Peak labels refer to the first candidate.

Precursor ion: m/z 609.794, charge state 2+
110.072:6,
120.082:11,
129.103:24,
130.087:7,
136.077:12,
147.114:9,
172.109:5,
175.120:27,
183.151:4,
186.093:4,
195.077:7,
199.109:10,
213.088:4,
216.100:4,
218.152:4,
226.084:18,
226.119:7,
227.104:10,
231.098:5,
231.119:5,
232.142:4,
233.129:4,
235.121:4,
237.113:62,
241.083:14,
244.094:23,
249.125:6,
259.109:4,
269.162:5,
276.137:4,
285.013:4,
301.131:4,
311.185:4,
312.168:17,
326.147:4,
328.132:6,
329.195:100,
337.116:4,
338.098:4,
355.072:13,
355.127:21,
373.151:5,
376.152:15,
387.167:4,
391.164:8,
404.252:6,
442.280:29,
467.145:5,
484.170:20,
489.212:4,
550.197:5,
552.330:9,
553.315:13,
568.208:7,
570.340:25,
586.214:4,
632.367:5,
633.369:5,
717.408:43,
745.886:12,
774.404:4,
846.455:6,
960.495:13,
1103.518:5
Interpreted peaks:
- y1 +R, 175.120
- y2 +G, 232.142
- y3 +P, 329.195
- y4 +I, 442.280
- y5 +Q, 570.340
- y6 +F, 717.408
- y7 +E, 846.455
- y8 +N, 960.495
- y3-H2O, 311.185
- y3-NH3, 312.168
- y5-NH3, 553.315
- b2-H2O, 241.083
- b3-H2O, 355.127
- b4-H2O, 484.170
- a2, 231.098
- int(EN-CO), 216.100
- int(EN-H2O), 226.084
- int(EN), 244.094
- int(FQ), 276.137
- int(NEF-H2O), 373.151
- int(NEF), 391.164
- imm. F, 120.082
Putative peptide: EENEFQIPGR
Reliability: 99%
Calculated monoisotopic mass: 1217.5677 Da
Explained intensity: 55%
Protein match: Spartin (SPART, Q8N0X7)
Measured neutral mass: 1217.573 Da

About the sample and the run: Sample organism: Homo sapiens. Which fragmentation method? HCD.